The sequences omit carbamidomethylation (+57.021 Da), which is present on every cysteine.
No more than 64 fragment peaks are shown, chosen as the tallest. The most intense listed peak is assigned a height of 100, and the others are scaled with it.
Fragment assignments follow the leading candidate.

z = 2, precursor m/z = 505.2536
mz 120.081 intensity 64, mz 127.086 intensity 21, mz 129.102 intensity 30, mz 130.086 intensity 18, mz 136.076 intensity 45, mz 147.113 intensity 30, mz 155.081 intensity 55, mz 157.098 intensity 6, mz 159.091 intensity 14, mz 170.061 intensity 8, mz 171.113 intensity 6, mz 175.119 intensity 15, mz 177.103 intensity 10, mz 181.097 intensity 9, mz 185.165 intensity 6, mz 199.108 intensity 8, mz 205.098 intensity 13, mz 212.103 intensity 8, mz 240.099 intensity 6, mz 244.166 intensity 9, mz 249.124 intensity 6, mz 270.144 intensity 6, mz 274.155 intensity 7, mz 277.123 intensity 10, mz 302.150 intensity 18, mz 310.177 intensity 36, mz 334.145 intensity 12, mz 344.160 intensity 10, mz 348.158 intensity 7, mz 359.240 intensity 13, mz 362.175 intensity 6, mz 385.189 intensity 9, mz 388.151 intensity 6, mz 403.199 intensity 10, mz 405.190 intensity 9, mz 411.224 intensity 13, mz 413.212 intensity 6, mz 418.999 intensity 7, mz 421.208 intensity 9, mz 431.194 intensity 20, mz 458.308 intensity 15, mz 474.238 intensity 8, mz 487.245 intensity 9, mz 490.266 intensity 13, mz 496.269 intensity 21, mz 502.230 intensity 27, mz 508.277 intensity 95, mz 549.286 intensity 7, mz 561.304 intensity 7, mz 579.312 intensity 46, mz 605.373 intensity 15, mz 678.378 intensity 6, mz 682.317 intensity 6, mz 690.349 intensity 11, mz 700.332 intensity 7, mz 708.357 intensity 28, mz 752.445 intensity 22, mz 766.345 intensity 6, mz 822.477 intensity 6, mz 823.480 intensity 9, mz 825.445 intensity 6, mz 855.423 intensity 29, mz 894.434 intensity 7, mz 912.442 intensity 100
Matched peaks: 120.081: imm(F) | 127.086: a2 | 129.102: y1-H2O | 130.086: y1-NH3 | 136.076: imm(Y) | 147.113: y1 | 155.081: b2 | 171.113: internal PT-CO | 177.103: internal GF-CO | 181.097: internal PT-H2O | 199.108: internal PT | 205.098: internal GF | 270.144: internal APT | 274.155: a3 | 302.150: b3 | 310.177: y2 | 348.158: internal FEA | 403.199: a4 | 411.224: y3 | 431.194: b4 | 474.238: a5 | 490.266: y4-H2O | 502.230: b5 | 508.277: y4 | 561.304: y5-H2O | 579.312: y5 | 682.317: b7-H2O | 690.349: y6-H2O | 700.332: b7 | 708.357: y6 | 855.423: y7 | 894.434: y8-H2O | 912.442: y8
What it could be:
1. PGFEAPTYK, very high
Precursor mass error: +1.0 ppm | Explained intensity: 73% | Bonds covered: 8 of 8 | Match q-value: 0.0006 | Source protein: 4-hydroxyphenylpyruvate dioxygenase (Hpd, P49429) | Protein positions: 158-166 | Species: Mus musculus | Precursor neutral mass: 1008.493 Da | Specificity: one end was not made by the enzyme | Residues whose order the peaks leave open: none

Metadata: Source organism: Mus musculus. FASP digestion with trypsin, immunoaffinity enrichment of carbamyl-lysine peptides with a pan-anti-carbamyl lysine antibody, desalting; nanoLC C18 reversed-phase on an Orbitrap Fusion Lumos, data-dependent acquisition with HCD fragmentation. Enzymatic digestion was performed using trypsin. Peptides were fragmented with HCD and the spectra were recorded on Orbitrap Fusion Lumos.